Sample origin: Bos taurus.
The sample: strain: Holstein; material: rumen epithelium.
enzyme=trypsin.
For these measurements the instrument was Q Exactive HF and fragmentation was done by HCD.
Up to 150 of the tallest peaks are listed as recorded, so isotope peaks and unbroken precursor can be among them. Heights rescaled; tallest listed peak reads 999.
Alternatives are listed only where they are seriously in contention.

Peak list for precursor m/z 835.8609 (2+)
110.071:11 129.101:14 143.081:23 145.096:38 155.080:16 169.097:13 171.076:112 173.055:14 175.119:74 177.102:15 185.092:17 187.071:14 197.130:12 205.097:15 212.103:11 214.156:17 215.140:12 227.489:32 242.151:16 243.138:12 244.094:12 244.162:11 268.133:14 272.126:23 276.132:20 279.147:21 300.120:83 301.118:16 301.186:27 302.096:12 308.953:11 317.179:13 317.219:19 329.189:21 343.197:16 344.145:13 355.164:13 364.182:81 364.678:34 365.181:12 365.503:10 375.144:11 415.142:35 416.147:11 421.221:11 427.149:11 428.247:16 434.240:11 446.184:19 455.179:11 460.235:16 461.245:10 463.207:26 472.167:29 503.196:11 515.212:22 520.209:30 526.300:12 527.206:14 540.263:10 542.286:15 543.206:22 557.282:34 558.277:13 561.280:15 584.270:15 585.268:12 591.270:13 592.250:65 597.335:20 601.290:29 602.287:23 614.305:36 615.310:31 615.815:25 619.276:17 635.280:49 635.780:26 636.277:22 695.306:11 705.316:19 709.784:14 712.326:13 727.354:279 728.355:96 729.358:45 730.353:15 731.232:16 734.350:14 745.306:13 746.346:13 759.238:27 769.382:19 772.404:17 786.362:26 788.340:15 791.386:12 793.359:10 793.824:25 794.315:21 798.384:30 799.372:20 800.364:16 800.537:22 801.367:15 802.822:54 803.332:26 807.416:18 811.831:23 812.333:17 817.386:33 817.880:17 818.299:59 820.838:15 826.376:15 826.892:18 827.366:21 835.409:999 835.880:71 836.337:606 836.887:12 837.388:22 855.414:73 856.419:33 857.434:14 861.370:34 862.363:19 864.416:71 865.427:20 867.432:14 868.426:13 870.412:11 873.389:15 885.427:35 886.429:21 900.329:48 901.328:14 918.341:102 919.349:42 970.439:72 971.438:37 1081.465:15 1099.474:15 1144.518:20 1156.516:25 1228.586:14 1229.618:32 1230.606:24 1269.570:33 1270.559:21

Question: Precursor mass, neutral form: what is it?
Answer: 1669.707 Da, from (m/z − 1.00728) × 2.

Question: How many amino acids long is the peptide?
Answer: A total of 18 residues.

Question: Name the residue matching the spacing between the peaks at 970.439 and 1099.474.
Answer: The gap equals 129.035 and corresponds to glutamate (E), which has a residue mass of 129.043.

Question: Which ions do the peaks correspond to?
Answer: y1 at 175.119 | y3 at 329.189 | y4 at 460.235 | y5 at 557.282 | y6 at 614.305 | y8 at 798.384 | y9 at 855.414 | y10 at 970.439 | y11 at 1099.474 | y12 at 1156.516 | b2 at 187.071 | b6 at 515.212 | y5-17 at 540.263 | y11-18 at 1081.465 | y9 isotope at 856.419 | y10 isotope at 971.438

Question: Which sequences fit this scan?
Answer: GESGSPGEN[+0.9840]GSPGPMGPR (secure, 99%)

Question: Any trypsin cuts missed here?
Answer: No.

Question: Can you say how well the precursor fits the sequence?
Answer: The error is +4.2 ppm relative to the theoretical m/z of 835.8574.

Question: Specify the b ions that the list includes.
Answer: b2 and b6.

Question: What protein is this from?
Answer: Collagen alpha-1(II) chain (COL2A1, P02459), residues 309 to 326.